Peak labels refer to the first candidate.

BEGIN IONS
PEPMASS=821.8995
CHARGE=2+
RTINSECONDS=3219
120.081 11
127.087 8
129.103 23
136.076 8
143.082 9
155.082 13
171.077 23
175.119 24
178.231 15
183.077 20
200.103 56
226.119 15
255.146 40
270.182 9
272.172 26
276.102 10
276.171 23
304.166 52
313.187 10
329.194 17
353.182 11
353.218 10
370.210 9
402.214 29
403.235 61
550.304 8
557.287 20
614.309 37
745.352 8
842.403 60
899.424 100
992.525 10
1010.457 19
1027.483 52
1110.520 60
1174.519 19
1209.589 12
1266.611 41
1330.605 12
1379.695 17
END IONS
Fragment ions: 175.119 y1+, 272.172 y2+, 329.194 y3+, 557.287 y5+, 614.309 y6+, 745.352 y7+, 842.403 y8+, 899.424 y9+, 1027.483 y10+, 1174.519 y11+, 1330.605 y13+, 200.103 b2+, 313.187 b3+, 370.210 b4+, 255.146 y2-NH3+, 1010.457 y10-NH3+, 1110.520 y11-CH4SO+, 1209.589 y12-CH4SO+, 1266.611 y13-CH4SO+, 1379.695 y14-CH4SO+, 183.077 b2-NH3+, 353.182 b4-NH3+, 127.087 int GP-CO, 155.082 int GP, 270.182 int LGV, 276.102 int M(ox)Q
Interpretation: AQLGVM(ox)QGPMGPMGPR
Probability: 99%
Precursor mass error: +3.4 ppm | Cleavages seen: 13 of 15 | Measured neutral mass: 1641.784 Da | Termini: one end was not made by the enzyme | Order not fixed by the main ion series: A1-Q2, P12-M13

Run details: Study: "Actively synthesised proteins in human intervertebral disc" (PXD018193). Sample from Homo sapiens. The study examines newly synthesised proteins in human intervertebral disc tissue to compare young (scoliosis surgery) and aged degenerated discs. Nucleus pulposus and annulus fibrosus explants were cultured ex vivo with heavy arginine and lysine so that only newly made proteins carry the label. Sample details: material: nucleus pulposus; treatment: ex vivo explant culture with heavy arginine and lysine in hypoxia (1% oxygen); time: 7 days; medium: arginine- and lysine-free alpha-MEM with 10% dialysed FBS, Arg6 and Lys4. Peptides were generated by digestion with trypsin. Instrument = Orbitrap Fusion Lumos; fragmentation = HCD.